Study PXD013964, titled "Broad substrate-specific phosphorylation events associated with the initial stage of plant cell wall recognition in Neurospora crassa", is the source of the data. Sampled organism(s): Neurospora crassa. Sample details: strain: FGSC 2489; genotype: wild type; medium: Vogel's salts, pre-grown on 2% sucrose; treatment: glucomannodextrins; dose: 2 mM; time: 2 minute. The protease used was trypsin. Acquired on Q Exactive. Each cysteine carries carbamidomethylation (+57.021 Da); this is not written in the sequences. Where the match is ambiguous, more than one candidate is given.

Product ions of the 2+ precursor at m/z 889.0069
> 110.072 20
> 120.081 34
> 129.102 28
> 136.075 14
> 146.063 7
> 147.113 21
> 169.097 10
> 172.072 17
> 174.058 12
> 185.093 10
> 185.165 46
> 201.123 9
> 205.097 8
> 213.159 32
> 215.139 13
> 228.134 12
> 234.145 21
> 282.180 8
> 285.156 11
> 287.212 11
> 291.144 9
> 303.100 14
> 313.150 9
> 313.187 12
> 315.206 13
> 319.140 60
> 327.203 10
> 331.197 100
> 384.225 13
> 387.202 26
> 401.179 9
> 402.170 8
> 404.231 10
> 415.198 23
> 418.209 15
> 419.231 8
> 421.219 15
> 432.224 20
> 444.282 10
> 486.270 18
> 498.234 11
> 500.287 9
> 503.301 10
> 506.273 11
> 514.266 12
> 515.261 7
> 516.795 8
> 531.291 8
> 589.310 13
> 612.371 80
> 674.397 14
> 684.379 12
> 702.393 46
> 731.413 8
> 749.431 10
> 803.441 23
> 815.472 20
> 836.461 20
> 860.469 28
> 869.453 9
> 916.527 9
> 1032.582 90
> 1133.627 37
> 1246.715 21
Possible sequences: {"VLNGFLTPVSHPALPSK": "very high"}
Modified residues: none
Calculated mass: 1775.9934 Da
Precursor error: +3.3 ppm
Intensity explained: 68%
Cleavages seen: 13 of 16
Protein match: Pentafunctional AROM polypeptide (aro-1, Q8X071)
Position in protein: 1239-1255
Species: Neurospora crassa
Order not shown by the fragments: V1-L2, P8-V9, P12-A13
Peak annotations:
110.072  H immonium
120.081  F immonium
129.102  y1-H2O
147.113  y1
169.097  int(PA)
172.072  int(NG)
185.093  int(PS)
185.165  a2
205.097  int(GF)
213.159  b2
215.139  int(LT)
228.134  int(LN)
234.145  y2
282.180  int(PAL)
285.156  int(LNG)
313.187  y3-H2O
319.140  int(NGF)
327.203  b3
331.197  y3
384.225  b4
419.231  int(GFLT)
421.219  int(PVSH)
432.224  int(LNGF)
444.282  y4
503.301  a5
514.266  b5-NH3
516.795  y10^2
531.291  b5
589.310  int(PVSHPA)
612.371  y6
731.413  y7-H2O
749.431  y7
836.461  y8
1032.582  y10
1133.627  y11
1246.715  y12